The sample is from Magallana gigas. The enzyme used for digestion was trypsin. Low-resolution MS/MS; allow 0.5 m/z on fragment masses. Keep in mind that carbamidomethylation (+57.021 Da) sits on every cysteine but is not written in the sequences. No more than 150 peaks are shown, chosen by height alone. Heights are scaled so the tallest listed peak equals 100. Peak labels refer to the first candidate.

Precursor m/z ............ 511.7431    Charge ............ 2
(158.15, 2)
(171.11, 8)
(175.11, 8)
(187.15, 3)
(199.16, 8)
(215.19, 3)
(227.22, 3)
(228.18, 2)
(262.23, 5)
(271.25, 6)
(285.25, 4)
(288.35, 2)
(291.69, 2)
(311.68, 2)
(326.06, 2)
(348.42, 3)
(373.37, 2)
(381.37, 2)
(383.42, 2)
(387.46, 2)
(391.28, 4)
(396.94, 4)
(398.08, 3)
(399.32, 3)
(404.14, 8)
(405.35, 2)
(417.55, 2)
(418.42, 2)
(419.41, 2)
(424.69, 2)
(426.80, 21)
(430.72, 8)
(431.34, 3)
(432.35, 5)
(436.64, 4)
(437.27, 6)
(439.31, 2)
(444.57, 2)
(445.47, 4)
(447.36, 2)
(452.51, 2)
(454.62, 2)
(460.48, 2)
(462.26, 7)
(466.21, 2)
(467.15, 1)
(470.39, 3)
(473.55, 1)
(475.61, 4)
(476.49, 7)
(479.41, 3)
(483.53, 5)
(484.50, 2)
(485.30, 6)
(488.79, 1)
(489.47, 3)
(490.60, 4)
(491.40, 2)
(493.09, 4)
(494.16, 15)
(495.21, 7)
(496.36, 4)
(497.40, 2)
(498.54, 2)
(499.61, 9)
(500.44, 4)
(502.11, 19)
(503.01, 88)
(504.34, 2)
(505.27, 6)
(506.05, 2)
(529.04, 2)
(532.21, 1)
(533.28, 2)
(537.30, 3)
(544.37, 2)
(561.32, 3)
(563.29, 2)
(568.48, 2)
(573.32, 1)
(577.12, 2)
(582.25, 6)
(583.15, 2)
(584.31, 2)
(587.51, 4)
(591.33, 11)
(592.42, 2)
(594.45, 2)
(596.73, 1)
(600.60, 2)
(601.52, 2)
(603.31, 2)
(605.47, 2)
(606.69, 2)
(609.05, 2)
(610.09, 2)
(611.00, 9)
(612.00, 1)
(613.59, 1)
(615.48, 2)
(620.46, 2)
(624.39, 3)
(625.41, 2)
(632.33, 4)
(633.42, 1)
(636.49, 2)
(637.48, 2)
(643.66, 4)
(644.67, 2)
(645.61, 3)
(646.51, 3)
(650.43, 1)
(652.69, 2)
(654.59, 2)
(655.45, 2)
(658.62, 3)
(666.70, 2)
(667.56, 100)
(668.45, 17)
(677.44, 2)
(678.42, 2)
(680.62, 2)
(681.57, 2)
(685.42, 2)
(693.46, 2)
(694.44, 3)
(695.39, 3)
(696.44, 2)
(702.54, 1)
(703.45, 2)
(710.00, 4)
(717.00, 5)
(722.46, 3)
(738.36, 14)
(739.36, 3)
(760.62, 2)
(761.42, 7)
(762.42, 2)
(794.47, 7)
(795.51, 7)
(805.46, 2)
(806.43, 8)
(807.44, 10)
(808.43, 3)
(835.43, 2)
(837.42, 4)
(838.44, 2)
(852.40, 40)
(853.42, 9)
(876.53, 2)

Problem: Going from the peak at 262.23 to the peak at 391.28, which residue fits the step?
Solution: Between the peaks lies a gap of 129.05, matching glutamate (E), for which the residue mass is 129.04.

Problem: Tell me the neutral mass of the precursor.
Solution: Neutral mass: 1021.472 Da; formula: (m/z − 1.00728) × 2.

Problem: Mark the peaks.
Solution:
| m/z | ion |
|---|---|
| 171.11 | b2 |
| 262.23 | y2 |
| 285.25 | b3 |
| 391.28 | y3 |
| 426.80 | y7(2+) |
| 432.35 | b4 |
| 462.26 | y4 |
| 503.01 | parent-H2O(2+) |
| 561.32 | b5 |
| 591.33 | y5 |
| 592.42 | y5 13C |
| 632.33 | b6 |
| 633.42 | b6 13C |
| 738.36 | y6 |
| 739.36 | y6 13C |
| 761.42 | b7 |
| 762.42 | b7 13C |
| 852.40 | y7 |
| 853.42 | y7 13C |

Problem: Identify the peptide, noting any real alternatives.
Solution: GINFEAEDK
Confidence in the match: 0.99

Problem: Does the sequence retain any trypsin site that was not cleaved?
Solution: No, none.

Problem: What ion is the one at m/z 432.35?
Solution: You are looking at b4 at m/z 432.35, which corresponds to the first 4 residues (GINF), charge 1+.